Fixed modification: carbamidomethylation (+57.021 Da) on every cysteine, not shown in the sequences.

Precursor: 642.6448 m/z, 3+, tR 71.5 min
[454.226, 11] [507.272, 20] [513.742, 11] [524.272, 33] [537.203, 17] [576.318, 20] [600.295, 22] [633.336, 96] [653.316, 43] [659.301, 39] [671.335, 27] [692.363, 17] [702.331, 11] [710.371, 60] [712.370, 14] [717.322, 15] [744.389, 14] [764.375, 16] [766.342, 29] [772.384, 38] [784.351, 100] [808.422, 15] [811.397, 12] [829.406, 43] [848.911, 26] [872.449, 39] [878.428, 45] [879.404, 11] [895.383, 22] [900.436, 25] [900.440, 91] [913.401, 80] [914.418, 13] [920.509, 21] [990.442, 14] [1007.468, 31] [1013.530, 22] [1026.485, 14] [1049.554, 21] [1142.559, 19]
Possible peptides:
1) TQDKDALGALEMEFETK: 0.99
Modifications: none; Mass error: +2.0 ppm; Matched intensity: 59%; Bond coverage: 9 of 16; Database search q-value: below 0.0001; Order not shown by the fragments: T1-Q2, D3-A6, F14-K17
Assignments:
524.272: y4
653.316: y5 +E
784.351: y6 +M
913.401: y7 +E
1026.485: y8 +L
513.742: y8 2+
848.911: y15 2+
659.301: b6
772.384: b7 +L
829.406: b8 +G
900.440: b9 +A
1013.530: b10 +L
507.272: b10 2+
1142.559: b11 +E
766.342: y6-H2O
895.383: y7-H2O
811.397: b8-H2O
744.389: a7
872.449: a9
537.203: int. EMEF

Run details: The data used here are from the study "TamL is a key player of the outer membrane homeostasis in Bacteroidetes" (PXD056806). Origin (species): Flavobacterium johnsoniae. Sample conditions: medium: CYE medium. The proteins underwent trypsin digestion. Mass spectrometer: timsTOF Pro.